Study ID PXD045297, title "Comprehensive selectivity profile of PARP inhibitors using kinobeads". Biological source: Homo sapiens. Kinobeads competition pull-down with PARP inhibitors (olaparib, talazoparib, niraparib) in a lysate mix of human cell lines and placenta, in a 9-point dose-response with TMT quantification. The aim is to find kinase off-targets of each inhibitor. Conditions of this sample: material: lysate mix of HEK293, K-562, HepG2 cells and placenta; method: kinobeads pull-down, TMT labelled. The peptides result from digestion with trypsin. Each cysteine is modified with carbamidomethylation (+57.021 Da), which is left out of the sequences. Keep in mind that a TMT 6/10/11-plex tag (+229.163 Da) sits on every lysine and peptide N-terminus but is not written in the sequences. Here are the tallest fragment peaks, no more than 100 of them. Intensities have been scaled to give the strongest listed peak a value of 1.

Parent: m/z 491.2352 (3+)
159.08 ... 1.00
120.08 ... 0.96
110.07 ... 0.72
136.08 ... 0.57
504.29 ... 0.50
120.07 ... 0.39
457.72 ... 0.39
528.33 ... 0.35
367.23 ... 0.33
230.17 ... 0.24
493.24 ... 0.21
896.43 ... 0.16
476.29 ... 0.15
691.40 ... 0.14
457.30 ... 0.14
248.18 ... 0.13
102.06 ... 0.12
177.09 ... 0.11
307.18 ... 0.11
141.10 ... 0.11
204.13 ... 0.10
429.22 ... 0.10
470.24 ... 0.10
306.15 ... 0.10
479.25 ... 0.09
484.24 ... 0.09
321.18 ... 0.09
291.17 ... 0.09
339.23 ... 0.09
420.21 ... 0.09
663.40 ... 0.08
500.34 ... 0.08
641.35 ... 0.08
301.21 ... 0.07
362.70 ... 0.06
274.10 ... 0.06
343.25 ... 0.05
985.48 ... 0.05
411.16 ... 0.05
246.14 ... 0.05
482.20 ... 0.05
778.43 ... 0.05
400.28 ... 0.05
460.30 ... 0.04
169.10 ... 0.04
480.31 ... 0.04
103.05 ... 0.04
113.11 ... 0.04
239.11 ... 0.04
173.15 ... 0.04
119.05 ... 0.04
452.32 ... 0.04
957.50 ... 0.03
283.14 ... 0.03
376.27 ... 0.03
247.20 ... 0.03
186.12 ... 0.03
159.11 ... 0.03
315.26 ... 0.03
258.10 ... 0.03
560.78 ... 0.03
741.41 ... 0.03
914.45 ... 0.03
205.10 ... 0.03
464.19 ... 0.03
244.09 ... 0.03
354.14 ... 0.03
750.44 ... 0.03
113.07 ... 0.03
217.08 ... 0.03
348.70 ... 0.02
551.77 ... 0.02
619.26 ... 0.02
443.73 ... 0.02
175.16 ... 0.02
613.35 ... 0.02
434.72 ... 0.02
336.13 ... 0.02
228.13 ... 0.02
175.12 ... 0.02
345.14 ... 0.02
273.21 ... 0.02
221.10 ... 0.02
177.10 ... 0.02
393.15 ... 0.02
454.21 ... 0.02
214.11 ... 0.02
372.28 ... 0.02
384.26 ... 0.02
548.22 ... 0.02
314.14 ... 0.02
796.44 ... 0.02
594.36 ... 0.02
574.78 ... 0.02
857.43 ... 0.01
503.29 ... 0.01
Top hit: HHHTDGAYFGT (almost certain, 99%)
Mods: only the fixed ones; Formula: C63[13C]4H91N18[15N]O19; Intensity explained: 71%; Cleavages seen: 9 of 10; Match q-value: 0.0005; Protein's organism: Homo sapiens; Termini: one end was not made by the enzyme
Fragment ions: 120.07 -> y(1)+; 177.09 -> y(2)+; 367.23 -> b(1)+; 504.29 -> b(2)+; 641.35 -> b(3)+; 321.18 -> b(3)++; 857.43 -> b(5)+; 429.22 -> b(5)++; 914.45 -> b(6)+; 457.72 -> b(6)++; 985.48 -> b(7)+; 493.24 -> b(7)++; 574.78 -> b(8)++; 102.06 -> y(1)-H2O+; 159.08 -> y(2)-H2O+; 306.15 -> y(3)-H2O+; 362.70 -> b(4)-H2O++; 420.21 -> b(5)-H2O++; 896.43 -> b(6)-H2O+; 484.24 -> b(7)-H2O++; 339.23 -> a(1)+; 476.29 -> a(2)+; 613.35 -> a(3)+; 177.10 -> int. FG-CO; 205.10 -> int. FG; 217.08 -> int. TD; 221.10 -> int. HT-H2O; 239.11 -> int. HT; 244.09 -> int. DGA; 274.10 -> int. TDG; 336.13 -> int. HTD-H2O; 345.14 -> int. TDGA; 354.14 -> int. HTD; 411.16 -> int. HTDG; 110.07 -> Imm-H; 120.08 -> Imm-F; 136.08 -> Imm-Y; 230.17 -> intact tag